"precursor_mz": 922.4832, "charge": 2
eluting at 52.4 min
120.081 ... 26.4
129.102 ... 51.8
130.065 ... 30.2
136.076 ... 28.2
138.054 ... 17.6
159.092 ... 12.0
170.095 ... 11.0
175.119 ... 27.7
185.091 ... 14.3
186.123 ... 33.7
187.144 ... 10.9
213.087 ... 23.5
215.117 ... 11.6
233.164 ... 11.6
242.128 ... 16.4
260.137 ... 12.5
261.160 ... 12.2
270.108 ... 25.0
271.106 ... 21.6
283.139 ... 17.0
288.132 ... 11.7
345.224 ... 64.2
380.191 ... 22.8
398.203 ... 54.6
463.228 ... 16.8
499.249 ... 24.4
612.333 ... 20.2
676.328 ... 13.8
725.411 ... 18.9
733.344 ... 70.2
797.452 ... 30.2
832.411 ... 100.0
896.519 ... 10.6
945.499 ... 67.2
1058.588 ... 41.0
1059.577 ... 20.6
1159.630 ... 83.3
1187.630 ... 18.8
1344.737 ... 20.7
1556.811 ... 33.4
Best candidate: WTPDGKTLIVGSEDLGR [high]
Mods: none; Molecular formula: C81H130N22O27; Calculated mass: 1842.9476 Da; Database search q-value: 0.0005; Precursor neutral mass: 1842.952 Da; Order not shown by the fragments: W1-T2, P3-D4, G5-K6, S12-D14, L15-G16
Peak assignments:
m/z 175.119: y1
m/z 345.224: y3
m/z 676.328: y6
m/z 733.344: y7
m/z 832.411: y8
m/z 945.499: y9
m/z 1058.588: y10
m/z 1159.630: y11
m/z 1344.737: y13
m/z 1556.811: y15
m/z 288.132: b2
m/z 215.117: y2-NH3
m/z 260.137: a2
m/z 185.091: int(PD-CO)
m/z 186.123: int(GK)
m/z 213.087: int(PD)
m/z 270.108: int(PDG)
m/z 398.203: int(PDGK)
m/z 499.249: int(PDGKT)
m/z 612.333: int(PDGKTL)
m/z 159.092: immonium W

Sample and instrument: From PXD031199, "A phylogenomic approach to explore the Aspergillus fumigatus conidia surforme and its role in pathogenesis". Conditions of this sample: material: conidial surface peptides (trypsin shaving); medium: potato dextrose agar. Protein digestion was performed with trypsin. Data were collected on Q Exactive HF.